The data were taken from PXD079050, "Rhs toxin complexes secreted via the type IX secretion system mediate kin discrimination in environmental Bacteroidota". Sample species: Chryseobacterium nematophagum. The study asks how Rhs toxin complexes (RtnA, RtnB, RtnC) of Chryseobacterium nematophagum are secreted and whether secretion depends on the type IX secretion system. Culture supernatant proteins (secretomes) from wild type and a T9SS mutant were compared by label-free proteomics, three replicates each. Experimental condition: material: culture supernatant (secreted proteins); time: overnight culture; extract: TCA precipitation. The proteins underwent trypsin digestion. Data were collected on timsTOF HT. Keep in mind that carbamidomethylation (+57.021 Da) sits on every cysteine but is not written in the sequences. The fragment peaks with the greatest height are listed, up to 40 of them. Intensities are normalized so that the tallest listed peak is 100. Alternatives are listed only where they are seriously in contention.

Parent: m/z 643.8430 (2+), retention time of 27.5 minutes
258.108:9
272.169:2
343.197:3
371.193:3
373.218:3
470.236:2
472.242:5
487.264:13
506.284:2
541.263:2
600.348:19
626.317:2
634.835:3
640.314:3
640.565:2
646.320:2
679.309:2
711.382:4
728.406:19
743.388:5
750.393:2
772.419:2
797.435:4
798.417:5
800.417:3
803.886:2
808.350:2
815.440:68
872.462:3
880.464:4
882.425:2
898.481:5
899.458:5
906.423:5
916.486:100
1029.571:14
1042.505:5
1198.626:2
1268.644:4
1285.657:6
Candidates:
  AGEITSQINTPR	uncertain, 50%
  AGEITSQLNTPR	uncertain, 50%
These differ only by I and L, which have the same mass.
Precursor neutral mass: 1285.671 Da
Peak annotations, taking the likeliest candidate: y8 = 916.486; y7 = 815.440; y5 = 600.348; y6 = 728.406; y9 = 1029.571; y4 = 487.264; b3 = 258.108; y8-NH3 = 899.458; y8-H2O = 898.481; y7-NH3 = 798.417; b5 = 472.242; y6-NH3 = 711.382; y7-H2O = 797.435; b4 = 371.193; precursor-H2O++ = 634.835; y3 = 373.218; b8 = 800.417; a4 = 343.197; y2 = 272.169; b6-H2O = 541.263; y9-H2O++ = 506.284; a8 = 772.419; y4-NH3 = 470.236